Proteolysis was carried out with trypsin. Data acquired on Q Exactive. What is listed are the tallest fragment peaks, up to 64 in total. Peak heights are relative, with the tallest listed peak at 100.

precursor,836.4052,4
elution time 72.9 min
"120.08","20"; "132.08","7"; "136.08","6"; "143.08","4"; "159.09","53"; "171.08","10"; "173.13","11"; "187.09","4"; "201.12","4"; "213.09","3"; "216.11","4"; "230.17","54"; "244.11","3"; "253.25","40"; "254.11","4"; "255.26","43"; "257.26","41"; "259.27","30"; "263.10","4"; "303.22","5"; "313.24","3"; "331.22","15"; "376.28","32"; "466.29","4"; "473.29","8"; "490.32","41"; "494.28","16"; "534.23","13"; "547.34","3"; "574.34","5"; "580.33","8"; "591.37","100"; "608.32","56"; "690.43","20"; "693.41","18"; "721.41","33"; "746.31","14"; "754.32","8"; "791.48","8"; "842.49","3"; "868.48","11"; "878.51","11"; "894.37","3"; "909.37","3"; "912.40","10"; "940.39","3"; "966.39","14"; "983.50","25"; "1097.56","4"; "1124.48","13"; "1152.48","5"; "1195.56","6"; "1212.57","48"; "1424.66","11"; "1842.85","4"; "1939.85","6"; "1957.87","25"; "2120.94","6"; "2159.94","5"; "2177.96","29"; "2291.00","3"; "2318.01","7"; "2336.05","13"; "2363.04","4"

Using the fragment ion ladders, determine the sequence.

The 4+ precursor at m/z 836.4052 corresponds to a neutral mass of 3341.592 Da.

y ladder from the C-terminus, baseline water + proton = 19.018:
y1 376.28: +357.26 = K(+229.16)
y2 490.32: +114.04 = N
y3 591.37: +101.05 = T
y4 690.43: +99.06 = V
y5 791.48: +101.05 = T
y6 878.51: +87.03 = S
From the last y ion to the whole peptide (MH+): 2464.09 = an unassigned stretch

For the b series, read from the N-terminus and start from a proton (1.007):
b1 331.22: +330.21 = T with the terminal +229.16
b2 494.28: +163.06 = Y
b3 608.32: +114.04 = N
b4 721.41: +113.09 = L/I
b5 868.48: +147.07 = F
b6 983.50: +115.02 = D
b8 1212.57: +229.07 = a gap consistent with D + N
b10 1424.66: +212.09 = a gap consistent with D + P
b 1842.85: +418.19 = an unassigned stretch
b 1957.87: +115.02 = D
b 2120.94: +163.07 = Y
b 2177.96: +57.02 = G

The complement of y 878.51 lies 287.14 from b 2177.96: a gap consistent with M + R, or T + W

From these steps alone: (tmt)-TYNLFD{229.07}{212.09}{418.19}DYG{287.14}STVTNK(tmt). Any L could be I.

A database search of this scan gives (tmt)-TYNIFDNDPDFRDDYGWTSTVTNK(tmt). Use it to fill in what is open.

- ND: calculated 229.070, observed 229.07
- PD: calculated 212.080, observed 212.09
- FRD: calculated 418.196, observed 418.19
- WT: calculated 287.127, observed 287.14
Whole peptide: calculated 3341.588 Da, measured 3341.592.

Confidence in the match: secure
Fragment assignments: imm. F (120.08) | imm. Y (136.08) | imm. W (159.09) | int. TV-CO (173.13) | int. TV (201.12) | int. DP (213.09) | int. GW-CO (216.11) | cleaved tag (230.17) | int. GW (244.11) | int. FD (263.10) | a1 (303.22) | b1 (331.22) | y1 (376.28) | a2 (466.29) | y2-NH3 (473.29) | y2 (490.32) | b2 (494.28) | int. DFRD (534.23) | y3-NH3 (574.34) | a3 (580.33) | y3 (591.37) | b3 (608.32) | y4 (690.43) | a4 (693.41) | b4 (721.41) | int. PDFRDD (746.31) | y5 (791.48) | b5 (868.48) | y6 (878.51) | b6 (983.50) | b8 (1212.57) | b10 (1424.66) | b13 (1842.85) | b14-H2O (1939.85) | b14 (1957.87) | b15 (2120.94) | b16-H2O (2159.94) | b16 (2177.96)